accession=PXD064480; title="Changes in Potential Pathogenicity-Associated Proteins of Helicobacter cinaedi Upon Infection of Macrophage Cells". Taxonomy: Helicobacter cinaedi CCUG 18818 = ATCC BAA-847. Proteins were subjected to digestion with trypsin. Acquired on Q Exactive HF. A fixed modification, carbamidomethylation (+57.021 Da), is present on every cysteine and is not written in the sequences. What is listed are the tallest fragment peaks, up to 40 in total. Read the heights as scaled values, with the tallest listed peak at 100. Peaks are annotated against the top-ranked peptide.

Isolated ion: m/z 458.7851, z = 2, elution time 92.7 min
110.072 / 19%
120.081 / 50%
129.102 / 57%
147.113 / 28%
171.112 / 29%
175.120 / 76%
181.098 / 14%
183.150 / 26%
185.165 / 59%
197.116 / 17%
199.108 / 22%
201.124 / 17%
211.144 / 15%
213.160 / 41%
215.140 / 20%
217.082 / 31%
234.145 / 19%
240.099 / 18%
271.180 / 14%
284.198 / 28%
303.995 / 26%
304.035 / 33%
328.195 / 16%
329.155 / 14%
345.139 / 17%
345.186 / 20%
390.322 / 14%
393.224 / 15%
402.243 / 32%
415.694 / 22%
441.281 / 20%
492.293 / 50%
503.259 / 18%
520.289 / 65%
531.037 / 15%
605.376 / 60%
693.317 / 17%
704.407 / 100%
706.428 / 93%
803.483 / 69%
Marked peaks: 175.120 is y1, 520.289 is y4, 704.407 is y6, 803.483 is y7, 402.243 is y7^2, 213.160 is b2, 284.198 is b3, 503.259 is y4-NH3, 185.165 is a2, 171.112 is int(VA), 183.150 is int(LP-CO), 211.144 is int(LP), 120.081 is immonium F
Assignment: LVALPFTR (firm, 99%)
Modifications: none
Formula: C44H73N11O10
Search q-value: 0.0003